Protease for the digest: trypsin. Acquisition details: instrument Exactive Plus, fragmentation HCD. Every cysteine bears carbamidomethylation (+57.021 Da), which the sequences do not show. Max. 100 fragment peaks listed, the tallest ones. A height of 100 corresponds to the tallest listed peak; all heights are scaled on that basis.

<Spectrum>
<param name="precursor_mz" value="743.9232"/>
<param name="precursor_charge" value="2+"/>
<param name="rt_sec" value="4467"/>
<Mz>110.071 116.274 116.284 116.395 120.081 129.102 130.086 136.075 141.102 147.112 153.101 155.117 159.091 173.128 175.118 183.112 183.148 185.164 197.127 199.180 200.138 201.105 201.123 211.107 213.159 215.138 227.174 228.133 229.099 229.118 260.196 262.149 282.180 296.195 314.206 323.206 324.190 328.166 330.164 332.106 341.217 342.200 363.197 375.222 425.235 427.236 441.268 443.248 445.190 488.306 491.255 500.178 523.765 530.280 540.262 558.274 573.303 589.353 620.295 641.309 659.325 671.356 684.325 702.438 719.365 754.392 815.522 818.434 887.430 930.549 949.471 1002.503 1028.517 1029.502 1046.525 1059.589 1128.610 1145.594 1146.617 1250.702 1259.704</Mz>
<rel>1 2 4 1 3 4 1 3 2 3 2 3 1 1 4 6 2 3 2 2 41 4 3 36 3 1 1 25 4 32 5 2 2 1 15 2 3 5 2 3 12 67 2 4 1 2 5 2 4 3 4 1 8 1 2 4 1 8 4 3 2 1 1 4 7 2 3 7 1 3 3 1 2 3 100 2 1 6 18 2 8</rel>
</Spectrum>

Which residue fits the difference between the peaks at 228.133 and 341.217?
gap=113.084; residue=leucine or isoleucine (L/I); residue mass=113.084

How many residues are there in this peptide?
Its length is 13 residues.

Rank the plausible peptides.
#1 NLISEDLITLDLK (prob. 0.99)

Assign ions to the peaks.
342.200 → internal DLI
200.138 → a2
211.107 → b2-NH3
228.133 → b2
1146.617 → y10
314.206 → internal LIS
341.217 → b3
1259.704 → y11
589.353 → y5
260.196 → y2
445.190 → internal ISED
375.222 → y3
129.102 → y1-H2O
702.438 → y6
147.112 → y1
930.549 → y8
488.306 → y4
815.522 → y7
332.106 → internal SED
324.190 → b3-NH3
1059.589 → y9
443.248 → internal LISE
330.164 → internal ISE
540.262 → b5-NH3
323.206 → b3-H2O
296.195 → internal LIS-H2O
130.086 → y1-NH3
1128.610 → y10-H2O

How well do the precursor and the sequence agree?
That is an error of +1.9 ppm, since the calculated m/z is 743.9218.